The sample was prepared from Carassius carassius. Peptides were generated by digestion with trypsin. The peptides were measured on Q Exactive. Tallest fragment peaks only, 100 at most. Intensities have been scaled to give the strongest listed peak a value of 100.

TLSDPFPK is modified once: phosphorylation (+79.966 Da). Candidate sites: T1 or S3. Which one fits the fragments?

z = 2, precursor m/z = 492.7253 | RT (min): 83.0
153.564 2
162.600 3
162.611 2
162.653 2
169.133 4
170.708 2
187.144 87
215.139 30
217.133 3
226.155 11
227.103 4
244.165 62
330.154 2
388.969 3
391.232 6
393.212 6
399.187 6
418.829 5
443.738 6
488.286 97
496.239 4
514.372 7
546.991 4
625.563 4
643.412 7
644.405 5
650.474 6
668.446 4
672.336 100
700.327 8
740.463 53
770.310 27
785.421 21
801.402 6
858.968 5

Site: S3. Peptide: TLS(+79.97)DPFPK. The ion evidence from b2 at 215.139 and y6 at 770.310 matches a modified S3 and not a modification on T1.

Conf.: secure, 99%
What each peak is:
y2 244.165
y3 391.232
y4 488.286
y6 770.310
b2 215.139
y2-H2O 226.155
y6-H3PO4 672.336
y7-H3PO4 785.421
y7-H3PO4²⁺ 393.212
b4-H3PO4 399.187
b5-H3PO4 496.239
a2 187.144
p-H3PO4²⁺ 443.738